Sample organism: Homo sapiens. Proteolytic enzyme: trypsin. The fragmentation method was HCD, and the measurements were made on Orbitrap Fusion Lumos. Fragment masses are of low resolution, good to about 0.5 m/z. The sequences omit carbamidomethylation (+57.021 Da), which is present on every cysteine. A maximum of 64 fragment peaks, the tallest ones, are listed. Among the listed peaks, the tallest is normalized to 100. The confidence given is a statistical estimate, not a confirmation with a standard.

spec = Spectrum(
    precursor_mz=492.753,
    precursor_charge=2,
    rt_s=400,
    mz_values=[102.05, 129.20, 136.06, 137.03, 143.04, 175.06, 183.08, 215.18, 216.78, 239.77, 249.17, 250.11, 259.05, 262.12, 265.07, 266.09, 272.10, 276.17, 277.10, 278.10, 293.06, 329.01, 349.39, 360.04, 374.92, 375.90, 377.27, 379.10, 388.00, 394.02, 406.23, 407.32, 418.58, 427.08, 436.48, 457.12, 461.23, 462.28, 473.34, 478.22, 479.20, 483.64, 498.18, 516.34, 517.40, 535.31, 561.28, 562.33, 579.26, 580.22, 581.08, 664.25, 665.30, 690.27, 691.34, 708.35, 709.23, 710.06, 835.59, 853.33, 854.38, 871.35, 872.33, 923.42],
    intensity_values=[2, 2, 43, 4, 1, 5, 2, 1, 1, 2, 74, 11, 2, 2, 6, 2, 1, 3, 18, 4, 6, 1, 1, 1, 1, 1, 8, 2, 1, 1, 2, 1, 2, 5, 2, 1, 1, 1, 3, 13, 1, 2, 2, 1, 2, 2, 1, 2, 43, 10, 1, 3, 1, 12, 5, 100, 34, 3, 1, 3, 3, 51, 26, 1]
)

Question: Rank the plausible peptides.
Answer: IYETTTTR
Est. probability: 99%

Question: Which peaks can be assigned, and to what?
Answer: 708.35 -> y6; 249.17 -> a2; 871.35 -> y7; 136.06 -> immonium Y; 579.26 -> y5; 872.33 -> y7 iso1; 277.10 -> b2; 478.22 -> y4; 690.27 -> y6-H2O; 580.22 -> y5 iso1; 377.27 -> y3; 175.06 -> y1; 853.33 -> y7-H2O; 276.17 -> y2; 406.23 -> b3; 562.33 -> y5-NH3; 479.20 -> y4 iso1

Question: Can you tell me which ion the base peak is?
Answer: What appears at m/z 708.35 is y6, namely the last 6 residues (ETTTTR), charge 1+.